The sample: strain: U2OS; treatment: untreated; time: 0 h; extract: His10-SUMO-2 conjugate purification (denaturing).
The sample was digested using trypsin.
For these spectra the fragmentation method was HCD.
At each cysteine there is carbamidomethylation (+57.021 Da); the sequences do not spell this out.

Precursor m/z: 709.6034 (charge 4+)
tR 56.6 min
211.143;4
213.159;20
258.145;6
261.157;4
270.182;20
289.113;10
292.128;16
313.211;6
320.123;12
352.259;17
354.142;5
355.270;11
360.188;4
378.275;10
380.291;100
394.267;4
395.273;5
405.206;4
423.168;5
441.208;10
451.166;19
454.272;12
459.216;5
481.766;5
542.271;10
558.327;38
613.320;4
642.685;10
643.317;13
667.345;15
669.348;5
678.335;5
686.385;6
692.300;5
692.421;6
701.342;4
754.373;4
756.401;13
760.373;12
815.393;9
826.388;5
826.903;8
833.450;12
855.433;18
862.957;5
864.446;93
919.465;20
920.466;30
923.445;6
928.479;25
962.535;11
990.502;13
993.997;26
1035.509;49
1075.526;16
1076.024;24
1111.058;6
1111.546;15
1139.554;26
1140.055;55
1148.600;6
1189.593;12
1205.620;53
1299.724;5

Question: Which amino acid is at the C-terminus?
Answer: Arginine (R)

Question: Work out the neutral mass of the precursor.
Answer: The m/z less the proton mass (1.00728), all multiplied by 4, is 2834.384 Da.

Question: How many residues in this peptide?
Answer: 26 residues long.

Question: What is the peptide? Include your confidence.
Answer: AVSSNVGAYMQPGARENIAYLTHTER, 0.99

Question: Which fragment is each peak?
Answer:
mz,ion
405.206,y3
542.271,y4
643.317,y5
756.401,y6
919.465,y7
990.502,y8
864.446,y15^2
928.479,y16^2
993.997,y17^2
1075.526,y18^2
1111.058,y19^2
1139.554,y20^2
258.145,b3
459.216,b5
923.445,b18^2
855.433,y15-H2O^2
441.208,b5-H2O
289.113,int(SSN)
292.128,int(GAY)
423.168,int(YMQ)
1076.024,y18^2 isotope
1140.055,y20^2 isotope

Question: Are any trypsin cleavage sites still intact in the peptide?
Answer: The count is 1, after R15.